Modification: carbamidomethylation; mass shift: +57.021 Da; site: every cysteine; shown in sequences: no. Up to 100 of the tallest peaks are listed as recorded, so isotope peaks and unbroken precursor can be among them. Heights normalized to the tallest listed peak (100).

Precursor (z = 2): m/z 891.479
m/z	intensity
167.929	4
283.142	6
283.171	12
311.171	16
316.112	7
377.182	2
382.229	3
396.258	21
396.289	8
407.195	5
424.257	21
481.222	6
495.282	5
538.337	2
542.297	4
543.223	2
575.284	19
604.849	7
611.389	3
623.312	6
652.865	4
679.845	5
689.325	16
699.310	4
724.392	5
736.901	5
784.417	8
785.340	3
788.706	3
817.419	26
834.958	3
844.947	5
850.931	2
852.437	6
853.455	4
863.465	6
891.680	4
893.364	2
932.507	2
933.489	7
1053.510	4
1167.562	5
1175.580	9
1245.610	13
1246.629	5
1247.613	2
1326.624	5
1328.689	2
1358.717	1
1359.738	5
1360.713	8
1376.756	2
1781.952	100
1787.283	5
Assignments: y3 +MEK = 407.195 | y5 +PA = 575.284 | y6 +N = 689.325 | y7 +K = 817.419 | y11 = 1245.610 | y11 2+ = 623.312 | y12 +L = 1358.717 | y12 2+ = 679.845 | b4 = 311.171 | b5 +I = 424.257 | b9 = 852.437 | b13 2+ = 652.865 | a5 = 396.258 | precursor = 1781.952 | int. ADE = 316.112
Potential peptides:
1. GGPVILADEIKNPAMEK - very strong, 99%
Modified residues: none | Chemical formula: C78H132N20O25S | Share of listed intensity explained: 60% | Protein match: Arfaptin-1 (Arfip1, G5E8V9) | Taxon: Mus musculus | Residues whose order the peaks leave open: G1-V4, A7-E9, M15-K17

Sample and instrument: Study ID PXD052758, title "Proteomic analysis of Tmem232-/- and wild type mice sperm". The biological material was derived from Mus musculus. Conditions of this sample: material: sperm from caudal epididymis; time: 8 weeks old; multiplexed genotypes: Tmem232 knockout and wild type. Proteolysis was carried out with trypsin. MS instrument: timsTOF Pro. The peak lists were processed by MaxQuant, which moves fragments of known charge to their 1+ m/z.